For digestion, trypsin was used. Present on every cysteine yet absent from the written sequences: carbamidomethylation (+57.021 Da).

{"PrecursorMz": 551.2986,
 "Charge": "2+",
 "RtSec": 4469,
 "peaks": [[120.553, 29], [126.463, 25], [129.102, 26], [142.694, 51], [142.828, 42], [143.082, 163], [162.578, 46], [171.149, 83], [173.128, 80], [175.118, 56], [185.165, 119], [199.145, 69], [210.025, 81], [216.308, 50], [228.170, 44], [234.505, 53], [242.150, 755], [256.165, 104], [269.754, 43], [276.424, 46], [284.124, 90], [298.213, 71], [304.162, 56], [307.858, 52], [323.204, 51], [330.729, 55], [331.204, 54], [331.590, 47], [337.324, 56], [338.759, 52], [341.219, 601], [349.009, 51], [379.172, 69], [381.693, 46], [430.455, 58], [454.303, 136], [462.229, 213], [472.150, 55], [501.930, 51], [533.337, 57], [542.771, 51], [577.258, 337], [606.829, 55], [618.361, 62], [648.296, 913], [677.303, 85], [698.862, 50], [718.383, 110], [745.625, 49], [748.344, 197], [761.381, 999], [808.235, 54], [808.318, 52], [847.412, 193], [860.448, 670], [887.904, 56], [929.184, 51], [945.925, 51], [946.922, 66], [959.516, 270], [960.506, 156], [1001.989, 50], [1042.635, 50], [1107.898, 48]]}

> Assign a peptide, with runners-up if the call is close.
[Carbamyl]-VVVLADSAER, fairly confident

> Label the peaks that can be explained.
143.082  b1
171.149  int(VV-CO)
175.118  y1
199.145  int(VV)
242.150  b2
304.162  y2
323.204  b3-H2O
341.219  b3
454.303  b4
462.229  y4
577.258  y5
648.296  y6
761.381  y7
860.448  y8
959.516  y9